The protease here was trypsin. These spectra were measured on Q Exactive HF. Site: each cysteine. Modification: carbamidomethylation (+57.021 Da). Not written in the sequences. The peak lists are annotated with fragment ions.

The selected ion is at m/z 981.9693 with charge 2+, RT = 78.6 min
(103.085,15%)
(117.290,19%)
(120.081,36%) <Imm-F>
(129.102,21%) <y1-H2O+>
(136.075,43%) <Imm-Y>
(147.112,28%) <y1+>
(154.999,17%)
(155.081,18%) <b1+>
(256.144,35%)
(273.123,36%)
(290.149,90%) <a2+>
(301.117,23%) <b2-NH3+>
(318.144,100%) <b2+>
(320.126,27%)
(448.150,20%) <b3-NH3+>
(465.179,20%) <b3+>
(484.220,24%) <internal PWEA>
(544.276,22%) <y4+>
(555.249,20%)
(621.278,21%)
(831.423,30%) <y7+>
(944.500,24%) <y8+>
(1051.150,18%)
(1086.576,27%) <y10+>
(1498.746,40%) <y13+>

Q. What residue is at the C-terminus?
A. Lysine, written K.

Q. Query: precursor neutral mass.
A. Computed: 1961.924 Da. Method: (m/z − 1.00728) × 2.

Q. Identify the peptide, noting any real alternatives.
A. [+26.0157]-QYM[+15.9949]PWEAALSSLSYFK (85%)

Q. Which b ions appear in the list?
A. b1, b2 and b3.

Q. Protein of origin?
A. Aminopeptidase N (ANPEP, P15144), residues 691 to 706.